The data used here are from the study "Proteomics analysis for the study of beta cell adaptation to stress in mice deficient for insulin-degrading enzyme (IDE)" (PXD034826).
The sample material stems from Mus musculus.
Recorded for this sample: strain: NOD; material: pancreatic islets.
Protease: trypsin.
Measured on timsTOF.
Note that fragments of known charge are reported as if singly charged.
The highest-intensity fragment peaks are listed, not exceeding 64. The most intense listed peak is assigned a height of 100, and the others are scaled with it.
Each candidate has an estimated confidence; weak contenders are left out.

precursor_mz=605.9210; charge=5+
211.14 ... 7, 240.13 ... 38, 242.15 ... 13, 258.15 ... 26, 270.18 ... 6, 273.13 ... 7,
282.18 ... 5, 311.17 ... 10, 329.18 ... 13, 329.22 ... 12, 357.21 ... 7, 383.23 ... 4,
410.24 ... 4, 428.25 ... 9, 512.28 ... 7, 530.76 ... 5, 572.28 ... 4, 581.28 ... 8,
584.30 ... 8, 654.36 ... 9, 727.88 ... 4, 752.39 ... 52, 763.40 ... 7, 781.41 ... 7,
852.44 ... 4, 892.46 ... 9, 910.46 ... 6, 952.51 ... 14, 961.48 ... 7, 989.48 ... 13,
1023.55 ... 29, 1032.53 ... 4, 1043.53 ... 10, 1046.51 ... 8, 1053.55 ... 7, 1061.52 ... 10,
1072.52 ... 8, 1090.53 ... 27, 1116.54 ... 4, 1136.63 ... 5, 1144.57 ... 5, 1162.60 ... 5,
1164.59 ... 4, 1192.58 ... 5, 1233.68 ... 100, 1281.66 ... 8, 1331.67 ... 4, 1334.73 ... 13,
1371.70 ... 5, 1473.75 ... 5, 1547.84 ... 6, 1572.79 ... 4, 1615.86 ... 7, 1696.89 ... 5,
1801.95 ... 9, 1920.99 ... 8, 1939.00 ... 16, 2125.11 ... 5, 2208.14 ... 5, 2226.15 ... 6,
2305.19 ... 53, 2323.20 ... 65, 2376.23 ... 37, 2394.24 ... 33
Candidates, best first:
- VSAVAVAPTSVHSSVGH(cam)TPIATVPAMPQEK	25%
- none of these	75%
Peak labels:
240.13: b3-H2O
242.15: internal-AVA
258.15: b3
270.18: internal-VAV
282.18: internal-PIA
329.18: internal-SAVA
329.22: a4
357.21: b4
383.23: internal-TPIA
410.24: b5-H2O
428.25: b5
584.30: y11-NH3 2+
910.46: y17 2+
1053.55: y10-H2O
1281.66: y12
1615.86: y15-H2O
1801.95: y17-H2O
2125.11: y20-H2O
2208.14: b23-H2O
2226.15: b23
2305.19: b24-H2O
2323.20: b24
2376.23: b25-H2O
2394.24: b25